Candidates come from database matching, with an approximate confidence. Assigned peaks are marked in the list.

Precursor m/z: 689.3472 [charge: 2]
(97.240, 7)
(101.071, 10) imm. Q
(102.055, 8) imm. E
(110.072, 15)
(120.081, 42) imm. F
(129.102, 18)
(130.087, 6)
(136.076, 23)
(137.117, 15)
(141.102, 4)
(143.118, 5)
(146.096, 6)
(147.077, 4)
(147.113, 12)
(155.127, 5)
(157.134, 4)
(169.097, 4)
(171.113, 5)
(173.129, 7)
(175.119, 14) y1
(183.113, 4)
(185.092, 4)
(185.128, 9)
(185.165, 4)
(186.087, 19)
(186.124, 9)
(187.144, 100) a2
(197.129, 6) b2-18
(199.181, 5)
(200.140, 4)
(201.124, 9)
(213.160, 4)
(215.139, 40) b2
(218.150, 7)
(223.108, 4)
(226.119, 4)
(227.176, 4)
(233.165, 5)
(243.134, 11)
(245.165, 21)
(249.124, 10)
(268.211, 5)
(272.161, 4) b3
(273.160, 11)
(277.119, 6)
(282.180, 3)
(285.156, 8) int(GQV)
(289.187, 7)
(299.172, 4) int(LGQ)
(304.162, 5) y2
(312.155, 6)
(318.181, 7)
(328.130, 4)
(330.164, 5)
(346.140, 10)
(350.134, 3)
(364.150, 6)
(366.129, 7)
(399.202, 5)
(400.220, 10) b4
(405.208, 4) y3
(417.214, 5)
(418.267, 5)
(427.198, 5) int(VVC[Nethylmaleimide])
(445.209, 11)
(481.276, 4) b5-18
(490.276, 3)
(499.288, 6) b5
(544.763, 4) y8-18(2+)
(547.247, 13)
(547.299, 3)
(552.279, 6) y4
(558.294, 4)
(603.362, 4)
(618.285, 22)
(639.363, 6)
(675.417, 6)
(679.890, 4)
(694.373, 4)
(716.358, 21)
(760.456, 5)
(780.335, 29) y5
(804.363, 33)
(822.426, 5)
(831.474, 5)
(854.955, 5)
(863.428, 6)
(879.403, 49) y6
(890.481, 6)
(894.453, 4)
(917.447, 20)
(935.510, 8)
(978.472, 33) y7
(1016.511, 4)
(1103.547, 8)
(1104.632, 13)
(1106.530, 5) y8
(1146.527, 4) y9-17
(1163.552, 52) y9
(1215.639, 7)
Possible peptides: {"TLGQVVC[Nethylmaleimide]FTER": "99%"}
Formula: C60H96N16O19S; Precursor error: +2.9 ppm; Intensity explained: 43%; Cleavages seen: 9 of 10; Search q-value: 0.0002; Neutral mass: 1376.680 Da
Likely also present: EFSVLWAGGEER (2+, m/z 690.34): 277.119 (b2) | 364.150 (b3) | 547.247 (y5) | 618.285 (y6) | 804.363 (y7) | 917.447 (y8) | 1016.511 (y9) | 1103.547 (y10)

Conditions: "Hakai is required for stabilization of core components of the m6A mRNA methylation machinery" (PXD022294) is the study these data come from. The sample originates from Drosophila melanogaster. Conditions of this sample: strain: S2R+; material: cells; silac mix: Hakai knockdown (heavy) vs lacZ control knockdown (light), forward. Enzymatic digestion was performed using trypsin. Run on Q Exactive Plus, fragmented with HCD.